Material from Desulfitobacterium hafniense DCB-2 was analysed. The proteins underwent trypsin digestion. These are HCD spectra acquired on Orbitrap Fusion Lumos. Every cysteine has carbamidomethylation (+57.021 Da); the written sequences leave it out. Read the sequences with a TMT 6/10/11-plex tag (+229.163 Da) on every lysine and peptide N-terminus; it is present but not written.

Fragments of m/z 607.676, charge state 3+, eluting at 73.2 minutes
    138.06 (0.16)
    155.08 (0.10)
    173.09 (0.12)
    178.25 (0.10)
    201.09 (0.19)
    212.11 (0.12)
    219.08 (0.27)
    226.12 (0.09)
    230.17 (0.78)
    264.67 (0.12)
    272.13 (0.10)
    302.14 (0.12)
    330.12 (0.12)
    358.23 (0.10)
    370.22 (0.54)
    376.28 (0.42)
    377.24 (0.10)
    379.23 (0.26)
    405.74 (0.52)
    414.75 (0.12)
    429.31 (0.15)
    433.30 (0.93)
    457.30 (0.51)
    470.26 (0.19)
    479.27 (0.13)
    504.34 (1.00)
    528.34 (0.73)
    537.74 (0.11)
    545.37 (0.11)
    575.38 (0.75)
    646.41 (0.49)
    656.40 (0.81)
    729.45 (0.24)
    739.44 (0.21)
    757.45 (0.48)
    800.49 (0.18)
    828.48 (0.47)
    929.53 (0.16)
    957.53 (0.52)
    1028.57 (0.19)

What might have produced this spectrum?
GGLAQTAEAM(ox)AAAGK
Confidence: high
Other possibilities: n/a

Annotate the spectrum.
- int TA-H2O, 155.08
- int TA, 173.09
- int AE, 201.09
- int AM(ox), 219.08
- whole tag, 230.17
- int AEA, 272.13
- int TAE, 302.14
- y1, 376.28
- a3, 429.31
- y2, 433.30
- b3, 457.30
- y3, 504.34
- b4, 528.34
- y4, 575.38
- y5, 646.41
- b5, 656.40
- a6, 729.45
- b6-H2O, 739.44
- b6, 757.45
- a7, 800.49
- b7, 828.48
- a8, 929.53
- b8, 957.53
- b9, 1028.57

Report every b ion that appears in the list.
b3, b4, b5, b6, b7, b8 and b9.

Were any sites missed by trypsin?
Missed cleavages: none.

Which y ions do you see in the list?
y1, y2, y3, y4 and y5.

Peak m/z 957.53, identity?
The ion at m/z 957.53 is b8, corresponding to the first 8 residues (GGLAQTAE), charge 1+.